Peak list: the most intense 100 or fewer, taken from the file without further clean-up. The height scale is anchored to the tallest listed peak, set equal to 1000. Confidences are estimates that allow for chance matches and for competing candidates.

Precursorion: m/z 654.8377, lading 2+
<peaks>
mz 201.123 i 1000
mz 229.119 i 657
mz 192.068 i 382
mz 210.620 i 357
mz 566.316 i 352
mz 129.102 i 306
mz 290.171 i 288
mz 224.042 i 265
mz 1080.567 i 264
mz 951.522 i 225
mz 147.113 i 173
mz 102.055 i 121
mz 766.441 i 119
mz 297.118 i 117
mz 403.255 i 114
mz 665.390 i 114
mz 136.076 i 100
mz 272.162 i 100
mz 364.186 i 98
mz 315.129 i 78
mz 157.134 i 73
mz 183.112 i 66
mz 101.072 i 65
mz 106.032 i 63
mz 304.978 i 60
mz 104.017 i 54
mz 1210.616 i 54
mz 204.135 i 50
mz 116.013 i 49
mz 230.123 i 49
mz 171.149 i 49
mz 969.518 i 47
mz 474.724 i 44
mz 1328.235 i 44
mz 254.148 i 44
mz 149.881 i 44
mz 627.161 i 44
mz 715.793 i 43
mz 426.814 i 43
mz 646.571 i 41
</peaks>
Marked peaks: 147.11 y1 +K, 290.17 y2 +E[Methyl], 403.26 y3 +I, 566.32 y4 +Y, 665.39 y5 +V, 766.44 y6 +T, 951.52 y8 +GQ, 1080.57 y9 +E, 229.12 b2 +VE, 129.10 y1-18, 272.16 y2-18, 201.12 a2, 297.12 int(EGQ-18), 315.13 int(EGQ), 364.19 int(TVY), 101.07 Imm-Q, 102.06 Imm-E, 136.08 Imm-Y, 230.12 b2 M+1
Interpretation: VEEGQTVYIE[Methyl]K, 90%
Calculated mass: 1307.6609 Da; Intensity explained: 69%; Backbone bonds with an ion: 8 of 10; Taxon: Bacillus subtilis; Residues the ladder does not order: V1-E2, G4-Q5

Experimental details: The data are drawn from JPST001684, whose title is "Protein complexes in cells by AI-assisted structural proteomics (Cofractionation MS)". Biological source: Bacillus subtilis subsp. subtilis str. 168. Recorded for this sample: strain: 168. Digestion: trypsin. Analysis was carried out on Q Exactive.